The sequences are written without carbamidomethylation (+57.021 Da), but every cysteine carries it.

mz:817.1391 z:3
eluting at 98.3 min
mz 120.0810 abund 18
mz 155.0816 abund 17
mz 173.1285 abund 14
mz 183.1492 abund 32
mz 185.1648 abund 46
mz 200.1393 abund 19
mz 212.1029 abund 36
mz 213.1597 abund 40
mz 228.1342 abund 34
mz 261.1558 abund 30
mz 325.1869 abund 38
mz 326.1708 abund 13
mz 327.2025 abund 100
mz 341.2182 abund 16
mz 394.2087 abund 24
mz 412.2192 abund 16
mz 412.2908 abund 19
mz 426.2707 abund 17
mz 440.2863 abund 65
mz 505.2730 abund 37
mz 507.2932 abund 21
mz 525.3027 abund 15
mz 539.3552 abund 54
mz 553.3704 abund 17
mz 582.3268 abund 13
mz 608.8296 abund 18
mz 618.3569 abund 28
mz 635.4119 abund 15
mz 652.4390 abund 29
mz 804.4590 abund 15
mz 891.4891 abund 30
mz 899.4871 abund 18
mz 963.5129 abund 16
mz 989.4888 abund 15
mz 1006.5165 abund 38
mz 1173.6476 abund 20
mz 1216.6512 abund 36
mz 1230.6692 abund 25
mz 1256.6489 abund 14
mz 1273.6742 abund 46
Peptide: VLNLVLPNLSLGPIDSSVLSRN[Deamidated]K (95%)
Precursor mass error: +0.1 ppm
Bond coverage: 12 of 22
Protein match: Monoglyceride lipase (MGLL, Q99685)
Location: 166-188
Organism: Homo sapiens
Measured neutral mass: 2448.395 Da
Order taken from the database: V1-L2, P7-L11, P13-I14, S17-V18, S20-K23
Matched peaks:
| m/z | ion |
|---|---|
| 155.0816 | internal GP |
| 185.1648 | a2 |
| 200.1393 | internal LN-CO |
| 212.1029 | internal PN |
| 213.1597 | b2 |
| 228.1342 | internal LN |
| 325.1869 | internal LPN |
| 326.1708 | internal PID |
| 327.2025 | b3 |
| 341.2182 | internal LNL |
| 412.2192 | internal PNLS |
| 412.2908 | a4 |
| 440.2863 | b4 |
| 505.2730 | y4 |
| 525.3027 | internal PNLSL |
| 539.3552 | b5 |
| 582.3268 | internal PNLSLG |
| 608.8296 | y11(2+) |
| 618.3569 | y5 |
| 635.4119 | b6-NH3 |
| 652.4390 | b6 |
| 804.4590 | y7 |
| 891.4891 | y8 |
| 899.4871 | y17(2+) |
| 989.4888 | y9-NH3 |
| 1006.5165 | y9 |
| 1216.6512 | y11 |
| 1256.6489 | y12-NH3 |
| 1273.6742 | y12 |

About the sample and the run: Taxonomy: Homo sapiens. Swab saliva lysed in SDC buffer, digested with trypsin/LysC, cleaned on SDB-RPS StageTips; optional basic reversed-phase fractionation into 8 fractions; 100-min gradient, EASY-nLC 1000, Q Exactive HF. Conditions of this sample: material: saliva; clinical group: healthy; fraction: 3. The enzyme used for digestion was trypsin. Tandem mass spectra were obtained by HCD.